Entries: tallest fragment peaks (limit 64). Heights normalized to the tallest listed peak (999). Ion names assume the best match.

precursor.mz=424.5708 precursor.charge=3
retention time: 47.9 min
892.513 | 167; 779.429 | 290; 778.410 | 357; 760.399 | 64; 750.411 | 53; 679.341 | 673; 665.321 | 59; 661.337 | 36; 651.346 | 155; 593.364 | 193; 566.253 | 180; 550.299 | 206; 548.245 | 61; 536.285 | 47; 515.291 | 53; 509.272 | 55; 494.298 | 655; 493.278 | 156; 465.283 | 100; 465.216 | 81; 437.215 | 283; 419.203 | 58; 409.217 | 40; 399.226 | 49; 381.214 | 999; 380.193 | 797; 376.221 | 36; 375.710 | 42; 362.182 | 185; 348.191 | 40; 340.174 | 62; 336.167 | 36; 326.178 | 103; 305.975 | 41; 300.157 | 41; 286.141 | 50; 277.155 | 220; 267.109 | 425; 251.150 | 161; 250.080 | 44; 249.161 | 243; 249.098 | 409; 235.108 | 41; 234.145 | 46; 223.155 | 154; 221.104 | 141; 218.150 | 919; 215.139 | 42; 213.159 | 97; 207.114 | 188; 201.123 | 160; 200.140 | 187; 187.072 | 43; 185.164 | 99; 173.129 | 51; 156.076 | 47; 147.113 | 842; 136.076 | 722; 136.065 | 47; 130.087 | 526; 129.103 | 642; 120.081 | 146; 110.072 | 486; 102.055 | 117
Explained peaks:
- 102.055: imm(E)
- 110.072: imm(H)
- 129.103: y1-H2O
- 130.087: y1-NH3
- 136.076: imm(Y)
- 147.113: y1
- 185.164: VL-CO internal
- 187.072: GE internal
- 200.140: y2-H2O
- 201.123: y2-NH3
- 207.114: YA-CO internal
- 213.159: VL internal
- 215.139: a2
- 218.150: y2
- 223.155: HI-CO internal
- 235.108: YA internal
- 249.098: EH-H2O internal
- 249.161: LY-CO internal
- 251.150: HI internal
- 267.109: EH internal
- 277.155: LY internal
- 286.141: GEV internal
- 300.157: IGE internal
- 340.174: b6²⁺
- 348.191: LYA internal
- 362.182: b3-H2O
- 376.221: VLY internal
- 380.193: b3
- 381.214: y3
- 399.226: IGEV internal
- 437.215: EHIG internal
- 465.283: a4
- 493.278: b4
- 494.298: y4
- 515.291: y9²⁺
- 550.299: b5
- 593.364: y5
- 651.346: a6
- 661.337: b6-H2O
- 679.341: b6
- 750.411: a7
- 760.399: b7-H2O
- 778.410: b7
- 779.429: y7
- 892.513: y8
Peptide call: LEHIGEVLYAK (prob. 0.99)
Modifications: none; Elemental formula: C59H94N14O17; Precursor mass error: -1.2 ppm; Intensity explained: 90%; Cleavages seen: 9 of 10; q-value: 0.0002; Taxon: Clostridioides difficile; Observed mass: 1270.691 Da; Order taken from the database: L1-E2

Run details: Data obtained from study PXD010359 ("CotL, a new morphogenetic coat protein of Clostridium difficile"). Origin (species): Clostridioides difficile 630. Digestion: trypsin. How were the spectra acquired? On Q Exactive HF, using HCD.